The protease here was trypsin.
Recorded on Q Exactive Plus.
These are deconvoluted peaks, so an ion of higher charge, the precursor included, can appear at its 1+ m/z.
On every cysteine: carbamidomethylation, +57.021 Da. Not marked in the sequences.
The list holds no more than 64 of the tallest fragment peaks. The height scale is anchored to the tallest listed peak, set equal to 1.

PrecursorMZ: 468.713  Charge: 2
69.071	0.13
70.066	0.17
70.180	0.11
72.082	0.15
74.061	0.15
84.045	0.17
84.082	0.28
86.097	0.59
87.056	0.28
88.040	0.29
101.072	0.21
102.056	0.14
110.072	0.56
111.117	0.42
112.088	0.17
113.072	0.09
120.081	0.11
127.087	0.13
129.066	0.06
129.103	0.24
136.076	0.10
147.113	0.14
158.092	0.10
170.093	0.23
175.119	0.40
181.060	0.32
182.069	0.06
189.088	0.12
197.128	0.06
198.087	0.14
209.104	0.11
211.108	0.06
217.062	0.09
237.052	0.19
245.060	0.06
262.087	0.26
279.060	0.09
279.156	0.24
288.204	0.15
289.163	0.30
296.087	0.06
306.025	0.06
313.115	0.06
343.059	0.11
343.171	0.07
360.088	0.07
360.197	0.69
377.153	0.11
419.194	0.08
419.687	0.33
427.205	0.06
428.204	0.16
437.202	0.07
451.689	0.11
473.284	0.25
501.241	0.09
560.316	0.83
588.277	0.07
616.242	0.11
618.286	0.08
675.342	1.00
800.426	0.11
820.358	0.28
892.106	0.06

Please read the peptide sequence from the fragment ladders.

The precursor ion at m/z 468.713 carries charge 2+, so its neutral mass is 935.411 Da.

y ladder (C-terminus first), start = water + proton (19.018):
y1 175.119: +156.101 = R
y2 289.163: +114.044 = N
y3 360.197: +71.034 = A
y4 473.284: +113.087 = L/I
y5 560.316: +87.032 = S
y6 675.342: +115.026 = D
Spacing between the final y ion and MH+: 261.08 = a gap that may be C(+57.02) + T, or M(+15.99) + N (this step gives no order)

Putting the steps together: [261.08 Da]DSLANR. This is not a full sequence. Each L may be isoleucine.

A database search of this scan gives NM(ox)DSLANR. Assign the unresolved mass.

Gap 261.08 -> NM(ox) (261.078)
Total: 935.413 Da calculated, 935.411 Da from the precursor.

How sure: 99%
Peak annotations:
- 86.097: imm L/I
- 87.056: a1
- 88.040: imm D
- 112.088: imm R-17
- 158.092: y1-17
- 175.119: y1
- 198.087: b2-64
- 245.060: b2-17
- 262.087: b2
- 289.163: y2
- 313.115: b3-64
- 343.171: y3-17
- 360.088: b3-17
- 360.197: y3
- 473.284: y4
- 560.316: y5
- 675.342: y6